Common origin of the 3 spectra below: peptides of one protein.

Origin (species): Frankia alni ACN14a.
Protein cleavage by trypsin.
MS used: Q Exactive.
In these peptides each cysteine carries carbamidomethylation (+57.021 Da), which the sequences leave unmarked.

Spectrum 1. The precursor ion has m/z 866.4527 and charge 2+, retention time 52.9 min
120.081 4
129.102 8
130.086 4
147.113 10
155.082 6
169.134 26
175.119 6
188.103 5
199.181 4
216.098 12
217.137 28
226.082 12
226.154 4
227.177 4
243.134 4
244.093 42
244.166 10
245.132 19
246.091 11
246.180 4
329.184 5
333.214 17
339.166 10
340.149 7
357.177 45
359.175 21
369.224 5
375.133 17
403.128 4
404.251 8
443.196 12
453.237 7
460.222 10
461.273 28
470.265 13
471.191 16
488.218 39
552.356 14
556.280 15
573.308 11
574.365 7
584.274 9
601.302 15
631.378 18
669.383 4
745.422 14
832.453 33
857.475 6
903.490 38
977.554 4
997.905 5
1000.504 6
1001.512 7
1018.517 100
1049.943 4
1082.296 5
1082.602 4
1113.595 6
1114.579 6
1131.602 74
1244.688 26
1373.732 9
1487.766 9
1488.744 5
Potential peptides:
1) LMNELIDASNGLGASVK: 99%
Assignments: 1018.517 -> y11 | 1131.602 -> y12 | 357.177 -> internal NEL | 244.093 -> internal NE | 488.218 -> b4 | 903.490 -> y10 | 832.453 -> y9 | 217.137 -> a2 | 461.273 -> y5 | 1244.688 -> y13 | 359.175 -> b3 | 245.132 -> b2 | 631.378 -> y7 | 375.133 -> internal MNE | 333.214 -> y3 | 471.191 -> b4-NH3 | 601.302 -> b5 | 745.422 -> y8 | 470.265 -> internal NELI | 216.098 -> internal GAS | 226.082 -> internal NE-H2O | 573.308 -> a5 | 246.091 -> internal MN | 460.222 -> a4 | 147.113 -> y1 | 339.166 -> internal NEL-H2O | 1487.766 -> y15 | 1373.732 -> y14 | 584.274 -> b5-NH3 | 404.251 -> y4 | 129.102 -> y1-H2O | 1001.512 -> y11-H2O M+1 | 1000.504 -> y11-H2O | 1114.579 -> y12-NH3 | 1113.595 -> y12-H2O | 329.184 -> internal LGAS | 243.134 -> internal EL | 199.181 -> internal LI-CO | 130.086 -> y1-NH3 | 246.180 -> y2 | 227.177 -> internal LI

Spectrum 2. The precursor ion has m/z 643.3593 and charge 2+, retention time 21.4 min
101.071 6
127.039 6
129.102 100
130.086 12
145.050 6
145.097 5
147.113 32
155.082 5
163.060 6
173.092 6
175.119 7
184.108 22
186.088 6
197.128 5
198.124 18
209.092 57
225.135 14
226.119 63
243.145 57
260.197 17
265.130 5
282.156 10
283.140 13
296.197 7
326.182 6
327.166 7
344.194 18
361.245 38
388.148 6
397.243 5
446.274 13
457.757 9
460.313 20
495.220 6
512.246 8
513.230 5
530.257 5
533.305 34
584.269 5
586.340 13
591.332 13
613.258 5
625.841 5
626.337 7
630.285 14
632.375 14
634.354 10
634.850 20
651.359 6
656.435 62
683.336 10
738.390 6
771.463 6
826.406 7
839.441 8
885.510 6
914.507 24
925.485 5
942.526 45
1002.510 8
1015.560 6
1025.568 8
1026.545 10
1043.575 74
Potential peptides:
1) NKTGNDPVVTLK: 99%
Assignments: 129.102 -> y1-H2O | 1043.575 -> y10 | 226.119 -> b2-NH3 | 656.435 -> y6 | 243.145 -> b2 | 942.526 -> y9 | 361.245 -> y3 | 147.113 -> y1 | 634.850 -> p-NH3²⁺ | 460.313 -> y4 | 344.194 -> b3 | 260.197 -> y2 | 630.285 -> b6 | 225.135 -> b2-H2O | 586.340 -> y11²⁺ | 130.086 -> y1-NH3 | 1026.545 -> y10-NH3 | 634.354 -> p-H2O²⁺ | 1025.568 -> y10-H2O | 826.406 -> b8 | 296.197 -> internal PVV | 327.166 -> b3-NH3 | 885.510 -> y8 | 388.148 -> internal TGND | 771.463 -> y7 | 326.182 -> b3-H2O | 197.128 -> internal PV | 613.258 -> b6-NH3 | 397.243 -> internal PVVT

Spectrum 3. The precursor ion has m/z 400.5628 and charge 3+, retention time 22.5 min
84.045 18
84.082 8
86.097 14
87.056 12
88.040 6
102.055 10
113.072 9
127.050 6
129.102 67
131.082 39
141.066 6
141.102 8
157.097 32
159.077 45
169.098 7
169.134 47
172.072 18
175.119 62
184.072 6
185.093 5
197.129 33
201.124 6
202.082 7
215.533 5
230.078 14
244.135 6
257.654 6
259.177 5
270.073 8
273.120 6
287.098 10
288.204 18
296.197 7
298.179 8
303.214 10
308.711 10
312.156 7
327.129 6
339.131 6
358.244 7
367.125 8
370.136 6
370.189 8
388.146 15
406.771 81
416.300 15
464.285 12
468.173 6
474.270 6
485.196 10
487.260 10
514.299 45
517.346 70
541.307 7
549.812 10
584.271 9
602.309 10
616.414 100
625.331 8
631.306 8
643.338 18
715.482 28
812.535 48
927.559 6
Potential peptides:
1) TGNDPVVTLKR: 99%
Assignments: 616.414 -> y5 | 406.771 -> y7²⁺ | 517.346 -> y4 | 175.119 -> y1 | 812.535 -> y7 | 169.134 -> internal PV-CO | 159.077 -> b2 | 131.082 -> a2 | 197.129 -> internal PV | 715.482 -> y6 | 172.072 -> internal GN | 388.146 -> b4 | 416.300 -> y3 | 230.078 -> internal ND | 86.097 -> L/I immonium | 464.285 -> y8²⁺ | 87.056 -> N immonium | 303.214 -> y2 | 308.711 -> y5²⁺ | 287.098 -> internal GND | 549.812 -> y10²⁺ | 485.196 -> b5 | 584.271 -> b6 | 84.082 -> K-NH3 immonium | 202.082 -> internal ND-CO | 312.156 -> internal DPV | 296.197 -> internal PVV | 541.307 -> y10-NH3²⁺ | 358.244 -> y6²⁺ | 201.124 -> internal VT | 141.066 -> b2-H2O | 88.040 -> D immonium | 927.559 -> y8 | 327.129 -> internal NDP | 468.173 -> b5-NH3 | 370.136 -> b4-H2O | 273.120 -> b3 | 259.177 -> y4²⁺

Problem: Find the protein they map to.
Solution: Small ribosomal subunit protein uS7 (rpsG, Q0RRS5).

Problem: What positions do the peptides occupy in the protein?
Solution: NKTGNDPVVTLK (52-63), TGNDPVVTLKR (54-64), LMNELIDASNGLGASVK (120-136).

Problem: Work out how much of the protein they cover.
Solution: 30 of 156 amino acid residues (19%).